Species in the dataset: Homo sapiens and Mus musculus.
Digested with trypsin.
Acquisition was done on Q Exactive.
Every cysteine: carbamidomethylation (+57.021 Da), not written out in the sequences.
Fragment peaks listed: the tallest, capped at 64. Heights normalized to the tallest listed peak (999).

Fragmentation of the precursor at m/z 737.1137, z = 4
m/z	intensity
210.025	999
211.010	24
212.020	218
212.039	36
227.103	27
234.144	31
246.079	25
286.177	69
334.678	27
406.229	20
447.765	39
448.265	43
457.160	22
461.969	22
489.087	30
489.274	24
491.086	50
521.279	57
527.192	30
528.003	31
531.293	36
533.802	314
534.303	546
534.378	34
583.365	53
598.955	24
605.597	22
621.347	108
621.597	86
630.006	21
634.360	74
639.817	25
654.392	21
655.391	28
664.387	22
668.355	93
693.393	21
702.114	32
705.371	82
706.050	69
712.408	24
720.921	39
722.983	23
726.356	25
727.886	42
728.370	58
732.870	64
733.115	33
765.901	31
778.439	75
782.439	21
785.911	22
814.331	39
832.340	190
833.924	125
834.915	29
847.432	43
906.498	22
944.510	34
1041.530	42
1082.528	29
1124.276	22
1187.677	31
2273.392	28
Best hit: ESRQESDPEDDDVKKPALQSSVVATSK
Conf.: high, 90%
Modified residues: none; Chemical formula: C121H201N35O50; Calculated mass: 2944.4262 Da; Intensity explained: 14%; Observed mass: 2944.426 Da
Assignments:
234.144	y2+
406.229	y4+
778.439	y8+
906.498	y9+
1187.677	y12+
944.510	y18++
630.006	y18+++
705.371	y20+++
832.340	b7+
814.331	b7-H2O+
732.870	p-NH3++++
733.115	p-NH3++++ 13C